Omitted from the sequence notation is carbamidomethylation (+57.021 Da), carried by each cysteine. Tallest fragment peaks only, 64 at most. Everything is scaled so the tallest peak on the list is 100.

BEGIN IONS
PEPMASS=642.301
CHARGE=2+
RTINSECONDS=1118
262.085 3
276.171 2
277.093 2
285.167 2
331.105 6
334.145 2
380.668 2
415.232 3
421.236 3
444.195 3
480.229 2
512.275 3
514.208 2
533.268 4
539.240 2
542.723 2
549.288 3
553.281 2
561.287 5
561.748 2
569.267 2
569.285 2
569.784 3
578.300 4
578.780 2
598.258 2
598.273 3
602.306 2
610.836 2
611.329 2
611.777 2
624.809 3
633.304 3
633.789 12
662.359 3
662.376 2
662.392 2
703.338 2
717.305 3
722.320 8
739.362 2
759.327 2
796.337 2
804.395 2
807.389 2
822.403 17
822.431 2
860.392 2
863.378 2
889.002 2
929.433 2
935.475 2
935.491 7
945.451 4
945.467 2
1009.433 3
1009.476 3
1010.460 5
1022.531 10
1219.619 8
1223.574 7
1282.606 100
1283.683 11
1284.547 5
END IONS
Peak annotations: y3 +HHK = 421.236 | y4 +Q = 549.288 | y5 +L = 662.376 | y6 +C = 822.403 | y7 +L = 935.491 | y8 +S = 1022.531 | b2 +CT = 262.085 | b7 = 863.378 | y9-H2O++ = 553.281 | b3-H2O = 331.105 | b4-H2O = 444.195 | b6-H2O = 717.305 | parent-H2O++ = 633.304 | parent-NH3++ = 633.789 | CLQH internal = 539.240
Candidate sequences:
  CTSLCLQHHK [secure, 99%]
PTMs: only the fixed ones
Molecular formula: C52H86N18O16S2
Monoisotopic mass: 1282.5911 Da
Matched intensity: 25%
Backbone bonds with an ion: 6 of 9
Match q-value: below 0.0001
Order not fixed by the main ion series: C1-T2, H8-K10

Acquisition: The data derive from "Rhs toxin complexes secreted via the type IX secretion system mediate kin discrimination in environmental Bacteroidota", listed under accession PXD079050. Material from Chryseobacterium nematophagum was analysed. Experimental condition: material: culture supernatant (secreted proteins); genotype: wild type; time: overnight culture; extract: TCA precipitation. Peptides were produced with trypsin as the protease. Note that the instrument was timsTOF HT.